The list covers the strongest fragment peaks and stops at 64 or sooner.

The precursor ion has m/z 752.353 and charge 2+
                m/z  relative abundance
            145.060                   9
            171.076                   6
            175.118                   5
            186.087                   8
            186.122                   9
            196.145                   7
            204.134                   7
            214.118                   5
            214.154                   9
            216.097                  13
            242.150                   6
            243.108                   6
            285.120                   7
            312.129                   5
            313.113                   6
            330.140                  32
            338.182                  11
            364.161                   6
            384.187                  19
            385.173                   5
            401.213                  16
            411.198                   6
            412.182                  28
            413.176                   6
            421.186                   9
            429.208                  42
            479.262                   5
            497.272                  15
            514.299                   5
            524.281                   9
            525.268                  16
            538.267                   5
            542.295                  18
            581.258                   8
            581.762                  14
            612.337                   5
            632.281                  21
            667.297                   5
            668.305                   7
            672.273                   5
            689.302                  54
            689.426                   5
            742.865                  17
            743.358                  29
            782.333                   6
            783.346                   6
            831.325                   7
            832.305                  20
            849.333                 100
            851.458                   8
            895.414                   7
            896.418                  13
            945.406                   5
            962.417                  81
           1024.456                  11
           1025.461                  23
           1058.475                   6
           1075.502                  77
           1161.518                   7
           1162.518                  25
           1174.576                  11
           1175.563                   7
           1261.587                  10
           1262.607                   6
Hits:
1) SGANVLIC(cam)GPNGC(cam)GK, confident
PTMs: carbamidomethylation on C8 and carbamidomethylation on C13; Chemical formula: C60H102N20O21S2; Bonds covered: 11 of 14; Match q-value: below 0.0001; Protein match: ATP-binding cassette sub-family D member 3 (ABCD3, P28288); Position in protein: 465-479; Protein's organism: Homo sapiens; Order not shown by the fragments: S1-G2, P10-N11, G14-K15
Interpreted peaks: y2 (204.134); y3 (364.161); y4 (421.186); y6 (632.281); y7 (689.302); y8 (849.333); y9 (962.417); y10 (1075.502); y11 (1174.576); b2 (145.060); b3 (216.097); b4 (330.140); b5 (429.208); b6 (542.295); y2-H2O (186.122); y7-NH3 (672.273); y8-NH3 (832.305); y10-NH3 (1058.475); b4-H2O (312.129); b4-NH3 (313.113); b5-H2O (411.198); b5-NH3 (412.182); b6-H2O (524.281); b6-NH3 (525.268); a5 (401.213); a6 (514.299); AN internal (186.087); NV internal (214.118); GAN internal (243.108)
Looks chimeric with: QLVHELDEAEYR/2 at m/z 751.37, with y1 (175.118); b2 (242.150); y2 (338.182); y6 (782.333); y7 (895.414); y8 (1024.456); y9 (1161.518)

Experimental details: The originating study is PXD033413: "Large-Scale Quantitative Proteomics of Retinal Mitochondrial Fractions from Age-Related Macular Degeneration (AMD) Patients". Source species: Homo sapiens. Conditions of this sample: material: retinal pigment epithelium, organelle-enriched fraction; clinical group: early AMD (Minnesota Grading System stage 2). The peptides result from digestion with trypsin. Data acquired on Orbitrap Fusion Lumos.